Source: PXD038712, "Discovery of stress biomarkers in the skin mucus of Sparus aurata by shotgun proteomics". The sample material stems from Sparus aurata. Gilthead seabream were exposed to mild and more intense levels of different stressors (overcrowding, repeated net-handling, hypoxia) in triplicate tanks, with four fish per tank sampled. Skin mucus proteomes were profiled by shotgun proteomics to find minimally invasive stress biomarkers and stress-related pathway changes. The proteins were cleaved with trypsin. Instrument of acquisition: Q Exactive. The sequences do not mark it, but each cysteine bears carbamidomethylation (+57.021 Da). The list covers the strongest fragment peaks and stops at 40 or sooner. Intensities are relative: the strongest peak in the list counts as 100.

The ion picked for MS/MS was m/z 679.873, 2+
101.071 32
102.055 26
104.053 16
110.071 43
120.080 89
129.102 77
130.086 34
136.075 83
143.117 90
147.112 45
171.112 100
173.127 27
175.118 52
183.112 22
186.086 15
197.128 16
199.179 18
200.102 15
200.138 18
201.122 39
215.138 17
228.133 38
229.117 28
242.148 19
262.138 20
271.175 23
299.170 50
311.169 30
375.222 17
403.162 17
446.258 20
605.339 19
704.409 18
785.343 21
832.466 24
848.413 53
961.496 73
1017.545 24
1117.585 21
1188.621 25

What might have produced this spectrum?
LDLGQQVVTMVR (0.90)

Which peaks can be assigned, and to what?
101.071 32 immonium Q
102.055 26 unknown
104.053 16 immonium M
110.071 43 unknown
120.080 89 unknown
129.102 77 unknown
130.086 34 unknown
136.075 83 unknown
143.117 90 unknown
147.112 45 unknown
171.112 100 unknown
173.127 27 unknown
175.118 52 y(1)
183.112 22 unknown
186.086 15 unknown
197.128 16 unknown
199.179 18 unknown
200.102 15 unknown
200.138 18 unknown
201.122 39 a(2)
215.138 17 unknown
228.133 38 unknown
229.117 28 b(2)
242.148 19 unknown
262.138 20 unknown
271.175 23 unknown
299.170 50 unknown
311.169 30 unknown
375.222 17 unknown
403.162 17 unknown
446.258 20 unknown
605.339 19 y(5)
704.409 18 y(6)
785.343 21 unknown
832.466 24 y(7)
848.413 53 unknown
961.496 73 unknown
1017.545 24 y(9)
1117.585 21 unknown
1188.621 25 unknown
Likely also present: VAAGVLCELALDK, charge 2, m/z 679.87; its peaks: y(1) 147.11, b(2) 171.11, b(3) 242.15, y(2) 262.14, b(4) 299.17, y(3) 375.22, y(4) 446.26, y(7) 848.41, y(8) 961.50, y(10) 1117.59, y(11) 1188.62